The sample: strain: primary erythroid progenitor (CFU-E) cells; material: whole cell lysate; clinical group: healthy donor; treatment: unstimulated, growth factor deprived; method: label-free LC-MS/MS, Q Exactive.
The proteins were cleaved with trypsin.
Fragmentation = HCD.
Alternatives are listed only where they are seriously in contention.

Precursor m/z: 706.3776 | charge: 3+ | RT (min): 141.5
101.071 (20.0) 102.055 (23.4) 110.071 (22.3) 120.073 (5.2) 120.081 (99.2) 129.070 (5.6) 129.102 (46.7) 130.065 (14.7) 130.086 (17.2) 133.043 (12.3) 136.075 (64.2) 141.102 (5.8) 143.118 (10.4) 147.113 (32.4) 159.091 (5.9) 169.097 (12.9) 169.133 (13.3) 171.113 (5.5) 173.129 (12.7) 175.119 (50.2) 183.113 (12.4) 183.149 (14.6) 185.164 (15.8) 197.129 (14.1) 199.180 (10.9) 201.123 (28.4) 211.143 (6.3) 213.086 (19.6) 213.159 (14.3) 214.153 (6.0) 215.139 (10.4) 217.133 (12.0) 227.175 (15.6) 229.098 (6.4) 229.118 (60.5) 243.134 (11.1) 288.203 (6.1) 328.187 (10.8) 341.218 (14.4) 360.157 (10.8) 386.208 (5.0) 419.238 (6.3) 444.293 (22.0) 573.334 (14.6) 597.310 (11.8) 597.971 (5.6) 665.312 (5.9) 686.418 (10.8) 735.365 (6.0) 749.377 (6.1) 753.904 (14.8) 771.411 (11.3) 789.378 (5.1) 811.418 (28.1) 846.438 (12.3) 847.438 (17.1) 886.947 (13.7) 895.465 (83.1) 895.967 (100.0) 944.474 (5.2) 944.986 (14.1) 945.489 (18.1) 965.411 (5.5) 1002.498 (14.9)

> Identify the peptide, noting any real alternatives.
IDVPAN(deam)RYDLLC(cam)LEGLVR, probability 0.99

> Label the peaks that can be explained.
y1: 175.119
y4: 444.293
y5: 573.334
y6: 686.418
y7: 846.438
y12^2+: 753.904
y13^2+: 811.418
y15^2+: 895.465
y15^3+: 597.310
y16^2+: 944.986
y17^2+: 1002.498
b2: 229.118
b3: 328.187
y15-NH3^2+: 886.947
a2: 201.123
imm(E): 102.055
imm(C(cam)): 133.043
imm(Y): 136.075
y15^2+ iso1: 895.967
y16^2+ iso1: 945.489